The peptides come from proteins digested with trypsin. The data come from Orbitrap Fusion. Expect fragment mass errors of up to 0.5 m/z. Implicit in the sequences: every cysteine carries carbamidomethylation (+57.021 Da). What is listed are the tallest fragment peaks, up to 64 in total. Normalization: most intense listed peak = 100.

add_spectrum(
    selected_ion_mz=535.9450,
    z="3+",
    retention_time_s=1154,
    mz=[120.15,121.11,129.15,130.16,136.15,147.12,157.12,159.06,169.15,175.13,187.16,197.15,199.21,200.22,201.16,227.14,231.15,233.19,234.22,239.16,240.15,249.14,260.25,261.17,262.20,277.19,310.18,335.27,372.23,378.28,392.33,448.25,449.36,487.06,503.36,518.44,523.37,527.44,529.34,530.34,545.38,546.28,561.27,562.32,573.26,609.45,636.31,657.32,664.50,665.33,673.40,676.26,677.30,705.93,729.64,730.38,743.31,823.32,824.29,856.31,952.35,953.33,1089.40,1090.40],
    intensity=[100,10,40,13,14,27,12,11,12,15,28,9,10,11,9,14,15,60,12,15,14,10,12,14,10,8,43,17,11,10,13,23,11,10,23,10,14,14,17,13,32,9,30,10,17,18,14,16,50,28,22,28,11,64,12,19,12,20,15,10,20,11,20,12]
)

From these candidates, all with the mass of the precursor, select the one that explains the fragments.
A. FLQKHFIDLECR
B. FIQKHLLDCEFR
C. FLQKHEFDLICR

Option C. In terms of matched b and y ions, the counts are 10 for A, 8 for B and 16 for C.

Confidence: 99%
Assignments: 175.13 (y1); 448.25 (y3); 561.27 (y4); 676.26 (y5); 823.32 (y6); 952.35 (y7); 1089.40 (y8); 545.38 (y8^2); 609.45 (y9^2); 673.40 (y10^2); 261.17 (b2); 392.33 (b6^2); 523.37 (b8^2); 664.50 (y10-H2O^2); 233.19 (a2); 636.31 (b10^2 or b5-H2O); 120.15 (immonium F); 562.32 (y4 13C); 677.30 (y5 13C); 953.33 (y7 13C); 1090.40 (y8 13C)